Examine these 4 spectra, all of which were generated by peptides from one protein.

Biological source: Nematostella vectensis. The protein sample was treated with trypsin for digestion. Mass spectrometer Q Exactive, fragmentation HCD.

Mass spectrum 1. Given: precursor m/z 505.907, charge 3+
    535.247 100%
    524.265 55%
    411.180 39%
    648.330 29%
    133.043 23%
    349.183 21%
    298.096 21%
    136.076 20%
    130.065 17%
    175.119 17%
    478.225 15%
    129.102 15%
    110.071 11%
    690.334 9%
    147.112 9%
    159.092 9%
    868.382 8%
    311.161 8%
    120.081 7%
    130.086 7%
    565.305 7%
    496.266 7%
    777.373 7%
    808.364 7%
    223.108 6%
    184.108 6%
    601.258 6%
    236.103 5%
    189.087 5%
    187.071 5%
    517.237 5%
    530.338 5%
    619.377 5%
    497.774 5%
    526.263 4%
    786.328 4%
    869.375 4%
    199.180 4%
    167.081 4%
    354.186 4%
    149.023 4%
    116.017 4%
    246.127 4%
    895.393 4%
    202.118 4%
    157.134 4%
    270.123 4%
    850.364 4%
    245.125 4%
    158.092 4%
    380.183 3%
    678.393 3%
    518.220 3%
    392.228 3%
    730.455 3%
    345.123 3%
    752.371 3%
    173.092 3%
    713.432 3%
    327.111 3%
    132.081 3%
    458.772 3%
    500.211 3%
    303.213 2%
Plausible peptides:
  C[+57.0215]HLIPSC[+57.0215]LGESSR (99%)
Marked peaks: y_1 (175.119) | y_3 (349.183) | y_4 (478.225) | y_5 (535.247) | y_6 (648.330) | y_7 (808.364) | y_8 (895.393) | b_2 (298.096) | b_3 (411.180) | b_4 (524.265) | b_5++ (311.161) | b_7 (868.382) | y_1-NH3 (158.092) | y_2-NH3 (245.125) | y_5-H2O (517.237) | y_5-NH3 (518.220) | b_6-H2O (690.334) | b_7-H2O (850.364) | a_1 (133.043) | a_4 (496.266) | internal GE (187.071) | internal PSC[+57.0215]-H2O (327.111) | internal PSC[+57.0215] (345.123) | imm. H (110.071)

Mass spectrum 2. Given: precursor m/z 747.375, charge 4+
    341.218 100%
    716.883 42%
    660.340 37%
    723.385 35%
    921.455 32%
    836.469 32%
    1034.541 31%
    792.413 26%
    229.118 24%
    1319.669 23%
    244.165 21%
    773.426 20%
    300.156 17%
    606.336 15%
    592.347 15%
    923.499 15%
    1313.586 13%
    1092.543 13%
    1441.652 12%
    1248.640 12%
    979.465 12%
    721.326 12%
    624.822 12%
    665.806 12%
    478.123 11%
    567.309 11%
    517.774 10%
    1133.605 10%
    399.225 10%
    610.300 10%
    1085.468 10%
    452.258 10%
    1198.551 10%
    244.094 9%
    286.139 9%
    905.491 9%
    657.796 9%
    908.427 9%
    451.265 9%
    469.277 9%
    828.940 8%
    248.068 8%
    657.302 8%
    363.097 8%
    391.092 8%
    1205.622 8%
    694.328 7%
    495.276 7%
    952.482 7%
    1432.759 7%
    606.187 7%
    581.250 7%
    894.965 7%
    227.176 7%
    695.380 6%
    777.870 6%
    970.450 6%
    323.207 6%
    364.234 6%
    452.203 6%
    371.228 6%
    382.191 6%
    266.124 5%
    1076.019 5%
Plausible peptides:
  IDILHMLSC[+57.0215]DDQLLADVLEWHQPPK (99%)
Marked peaks: y_2 (244.165) | y_3 (341.218) | y_4 (469.277) | y_5 (606.336) | y_6 (792.413) | y_7 (921.455) | y_8 (1034.541) | y_8++ (517.774) | y_9 (1133.605) | y_9++ (567.309) | y_10 (1248.640) | y_10++ (624.822) | y_11 (1319.669) | y_11++ (660.340) | y_12 (1432.759) | y_12++ (716.883) | y_13++ (773.426) | y_15++ (894.965) | y_16++ (952.482) | y_18++ (1076.019) | b_2 (229.118) | b_5 (592.347) | b_6 (723.385) | b_7 (836.469) | b_8 (923.499) | b_10 (1198.551) | b_11 (1313.586) | b_11++ (657.302) | b_12 (1441.652) | b_12++ (721.326) | b_13++ (777.870) | y_3-H2O (323.207) | y_4-H2O (451.265) | y_14-NH3++ (828.940) | b_8-H2O (905.491) | internal IL (227.176) | internal DQ (244.094) | internal SC[+57.0215] (248.068) | internal HQ (266.124) | internal ADV (286.139) | internal LAD (300.156) | internal SC[+57.0215]D (363.097) | internal ILH (364.234) | internal LHM (382.191) | internal C[+57.0215]DD (391.092) | internal LADV (399.225) | internal WHQ (452.203) | internal SC[+57.0215]DD (478.123) | internal ILHM (495.276) | internal EWHQ (581.250)

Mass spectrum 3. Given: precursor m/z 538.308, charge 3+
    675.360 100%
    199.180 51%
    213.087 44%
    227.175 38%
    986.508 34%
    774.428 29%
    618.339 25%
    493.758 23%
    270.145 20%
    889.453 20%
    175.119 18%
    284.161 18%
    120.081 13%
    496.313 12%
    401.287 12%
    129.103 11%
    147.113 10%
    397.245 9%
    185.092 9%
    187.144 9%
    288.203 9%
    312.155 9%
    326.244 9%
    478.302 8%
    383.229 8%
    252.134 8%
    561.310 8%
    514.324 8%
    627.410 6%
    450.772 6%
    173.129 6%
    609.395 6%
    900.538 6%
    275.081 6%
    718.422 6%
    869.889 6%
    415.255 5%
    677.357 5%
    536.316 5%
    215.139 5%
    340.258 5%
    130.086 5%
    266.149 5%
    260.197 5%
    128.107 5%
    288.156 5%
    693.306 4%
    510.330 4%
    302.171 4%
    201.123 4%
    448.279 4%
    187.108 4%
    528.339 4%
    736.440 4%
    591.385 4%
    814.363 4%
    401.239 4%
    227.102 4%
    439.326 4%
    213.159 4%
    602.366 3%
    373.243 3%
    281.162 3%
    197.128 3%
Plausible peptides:
  LIVSTLPDVGGC[+57.0215]LLR (99%)
Marked peaks: y_1 (175.119) | y_2 (288.203) | y_3 (401.287) | y_4++ (281.162) | y_5 (618.339) | y_6 (675.360) | y_7 (774.428) | y_8 (889.453) | y_9 (986.508) | y_9++ (493.758) | b_2 (227.175) | b_3 (326.244) | b_5 (514.324) | b_6 (627.410) | b_5-H2O (496.313) | b_6-H2O (609.395) | a_2 (199.180) | internal PD-CO (185.092) | internal VS (187.108) | internal TL-CO (187.144) | internal TL-H2O (197.128) | internal PD (213.087) | internal IV (213.159) | internal TL (215.139) | internal VST-H2O (270.145) | internal GGC[+57.0215] (275.081) | internal STL-H2O (284.161) | internal VST (288.156) | internal STL (302.171) | internal PDV (312.155) | internal IVST (401.239)

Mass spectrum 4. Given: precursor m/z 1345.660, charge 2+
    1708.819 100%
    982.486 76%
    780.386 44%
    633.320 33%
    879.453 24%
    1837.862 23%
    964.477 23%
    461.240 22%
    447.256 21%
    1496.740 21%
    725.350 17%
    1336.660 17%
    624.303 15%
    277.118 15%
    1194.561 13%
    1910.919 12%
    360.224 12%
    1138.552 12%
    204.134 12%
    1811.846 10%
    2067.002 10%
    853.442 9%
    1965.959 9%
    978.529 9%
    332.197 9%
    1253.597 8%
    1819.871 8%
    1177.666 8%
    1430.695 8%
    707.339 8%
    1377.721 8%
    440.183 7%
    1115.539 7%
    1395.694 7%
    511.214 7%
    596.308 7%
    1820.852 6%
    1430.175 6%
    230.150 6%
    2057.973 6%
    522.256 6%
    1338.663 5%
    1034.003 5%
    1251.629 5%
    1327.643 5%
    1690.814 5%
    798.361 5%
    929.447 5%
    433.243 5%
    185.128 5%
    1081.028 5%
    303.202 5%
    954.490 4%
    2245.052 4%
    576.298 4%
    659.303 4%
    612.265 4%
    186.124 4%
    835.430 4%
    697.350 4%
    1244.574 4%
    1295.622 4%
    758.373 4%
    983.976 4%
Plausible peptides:
  AIFEYTKEPDTGSLC[+57.0215]VVFGESGVGK (99%)
Marked peaks: y_2 (204.134) | y_3 (303.202) | y_4 (360.224) | y_5 (447.256) | y_6 (576.298) | y_7 (633.320) | y_8 (780.386) | y_9 (879.453) | y_10 (978.529) | y_11 (1138.552) | y_12 (1251.629) | y_13 (1338.663) | y_14 (1395.694) | y_15 (1496.740) | y_17 (1708.819) | y_18 (1837.862) | y_19 (1965.959) | y_20 (2067.002) | y_20++ (1034.003) | y_21++ (1115.539) | y_23++ (1253.597) | b_2 (185.128) | b_3 (332.197) | b_4 (461.240) | b_5 (624.303) | b_6 (725.350) | b_7 (853.442) | b_8 (982.486) | b_10 (1194.561) | b_11 (1295.622) | b_16 (1811.846) | b_17 (1910.919) | b_18 (2057.973) | y_2-H2O (186.124) | y_17-H2O (1690.814) | y_18-NH3 (1820.852) | y_23-H2O++ (1244.574) | b_6-H2O (707.339) | b_7-H2O (835.430) | b_8-H2O (964.477) | a_4 (433.243) | a_5 (596.308) | a_6 (697.350) | a_8 (954.490) | prec-H2O++ (1336.660) | internal TK (230.150) | internal FE (277.118) | internal FEY (440.183) | internal EYTK (522.256)

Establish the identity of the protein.
NACHT domain-containing protein (NEMVEDRAFT_v1g94204, A7RUS0).

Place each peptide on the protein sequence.
CHLIPSCLGESSR (213-225), AIFEYTKEPDTGSLCVVFGESGVGK (302-326), LIVSTLPDVGGCLLR (438-452), IDILHMLSCDDQLLADVLEWHQPPK (572-596).

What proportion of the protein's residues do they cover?
They cover 12% of the protein, 78 of its 631 residues.